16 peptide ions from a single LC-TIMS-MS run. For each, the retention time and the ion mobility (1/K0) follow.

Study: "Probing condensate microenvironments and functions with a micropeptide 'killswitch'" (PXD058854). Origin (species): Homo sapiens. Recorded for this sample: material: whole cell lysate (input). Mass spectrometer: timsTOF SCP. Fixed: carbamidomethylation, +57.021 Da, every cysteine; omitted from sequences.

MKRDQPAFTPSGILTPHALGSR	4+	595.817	35.2	0.921
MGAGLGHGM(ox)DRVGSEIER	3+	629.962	26.1	0.899
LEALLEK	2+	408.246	29.3	0.749
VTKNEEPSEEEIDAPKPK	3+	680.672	16.6	0.974
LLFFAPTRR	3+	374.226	37.7	0.718
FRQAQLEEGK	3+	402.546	14.3	0.740
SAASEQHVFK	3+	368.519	13.3	0.700
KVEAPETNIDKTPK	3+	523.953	15.4	0.856
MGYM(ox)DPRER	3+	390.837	13.5	0.722
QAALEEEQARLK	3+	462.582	18.9	0.763
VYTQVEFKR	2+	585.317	20.2	0.937
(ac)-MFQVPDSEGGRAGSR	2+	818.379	34.2	1.075
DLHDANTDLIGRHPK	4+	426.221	19.3	0.747
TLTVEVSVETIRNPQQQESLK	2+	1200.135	37.3	1.403
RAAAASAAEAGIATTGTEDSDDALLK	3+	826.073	31.8	1.102
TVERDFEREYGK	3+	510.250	17.6	0.816